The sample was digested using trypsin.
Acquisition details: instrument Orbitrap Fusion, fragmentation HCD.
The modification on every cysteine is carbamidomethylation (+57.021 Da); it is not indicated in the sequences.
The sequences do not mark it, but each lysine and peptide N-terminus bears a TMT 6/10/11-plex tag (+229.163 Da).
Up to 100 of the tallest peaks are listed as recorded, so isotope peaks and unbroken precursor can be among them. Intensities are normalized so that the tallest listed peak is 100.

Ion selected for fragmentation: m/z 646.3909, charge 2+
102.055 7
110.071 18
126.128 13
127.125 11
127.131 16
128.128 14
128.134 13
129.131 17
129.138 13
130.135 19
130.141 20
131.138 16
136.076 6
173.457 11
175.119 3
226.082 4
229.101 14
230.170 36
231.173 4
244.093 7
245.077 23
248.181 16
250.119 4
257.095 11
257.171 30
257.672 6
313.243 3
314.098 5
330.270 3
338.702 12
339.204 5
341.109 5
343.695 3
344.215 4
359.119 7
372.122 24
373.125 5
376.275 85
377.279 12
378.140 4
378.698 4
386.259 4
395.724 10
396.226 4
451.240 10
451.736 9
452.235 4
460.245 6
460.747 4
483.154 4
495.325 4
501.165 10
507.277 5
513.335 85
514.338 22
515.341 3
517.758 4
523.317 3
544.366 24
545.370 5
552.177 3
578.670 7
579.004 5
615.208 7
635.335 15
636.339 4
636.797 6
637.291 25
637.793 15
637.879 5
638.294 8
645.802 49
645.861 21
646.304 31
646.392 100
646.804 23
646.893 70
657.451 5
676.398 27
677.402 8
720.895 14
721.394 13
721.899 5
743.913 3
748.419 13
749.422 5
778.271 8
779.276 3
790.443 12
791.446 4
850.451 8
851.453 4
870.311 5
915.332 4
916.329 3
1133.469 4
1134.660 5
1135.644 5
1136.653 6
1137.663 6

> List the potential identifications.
{"NYQIPAK": "99%"}

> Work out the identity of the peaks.
646.392 is prec^2+ | 376.275 is y1 | 646.893 is prec^2+ isotope | 230.170 is cleaved tag | 544.366 is y3 | 130.141 is tag reporter | 130.135 is tag reporter | 129.131 is tag reporter | 131.138 is tag reporter | 127.131 is tag reporter | 635.335 is b3 | 128.128 is tag reporter | 128.134 is tag reporter | 129.138 is tag reporter | 126.128 is tag reporter | 748.419 is b4 | 377.279 is y1 isotope | 127.125 is tag reporter | 136.076 is imm Y | 657.451 is y4 | 637.879 is prec-NH3^2+ | 545.370 is y3 isotope | 507.277 is b2 | 749.422 is b4 isotope | 339.204 is internal-QIP | 344.215 is b1 | 636.339 is b3 isotope | 231.173 is cleaved tag isotope

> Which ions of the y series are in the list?
y1, y3 and y4.

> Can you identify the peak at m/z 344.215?
It is b1 at m/z 344.215: the first residue (N), charge 1+.